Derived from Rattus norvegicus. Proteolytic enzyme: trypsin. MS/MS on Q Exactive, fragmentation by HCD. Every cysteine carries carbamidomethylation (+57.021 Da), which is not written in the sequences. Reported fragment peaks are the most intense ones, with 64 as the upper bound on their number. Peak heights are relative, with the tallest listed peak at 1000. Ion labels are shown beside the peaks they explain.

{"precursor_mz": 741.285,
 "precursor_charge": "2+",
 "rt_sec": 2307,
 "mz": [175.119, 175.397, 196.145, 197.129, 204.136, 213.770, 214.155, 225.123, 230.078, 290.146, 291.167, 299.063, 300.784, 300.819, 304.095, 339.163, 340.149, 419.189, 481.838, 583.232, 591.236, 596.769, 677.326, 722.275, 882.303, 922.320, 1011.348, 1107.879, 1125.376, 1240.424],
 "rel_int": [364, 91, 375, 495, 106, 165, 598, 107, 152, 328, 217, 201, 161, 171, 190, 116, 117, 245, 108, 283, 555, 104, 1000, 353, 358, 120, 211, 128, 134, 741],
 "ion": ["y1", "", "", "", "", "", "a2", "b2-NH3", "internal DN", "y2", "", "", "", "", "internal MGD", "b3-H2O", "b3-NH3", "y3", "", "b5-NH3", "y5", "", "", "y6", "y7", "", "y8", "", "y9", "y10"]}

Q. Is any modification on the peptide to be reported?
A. Nope.

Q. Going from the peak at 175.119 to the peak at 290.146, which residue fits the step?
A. Gap 115.027: aspartate (D), residue mass 115.027.

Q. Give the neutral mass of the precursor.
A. 1480.555 Da; that is (m/z − 1.00728) times 2.

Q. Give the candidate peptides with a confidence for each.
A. QIDNECMGDEDR
Match confidence: 99%
Close rivals: none close

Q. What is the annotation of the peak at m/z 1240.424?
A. The peak at m/z 1240.424 is the ion y10, which here means the last 10 residues (DNECMGDEDR), charge 1+.

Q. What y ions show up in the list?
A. y1, y2, y3, y5, y6, y7, y8, y9 and y10.

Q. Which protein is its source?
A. Apolipoprotein B-100 (Apob, Q7TMA5), residues 461 to 472.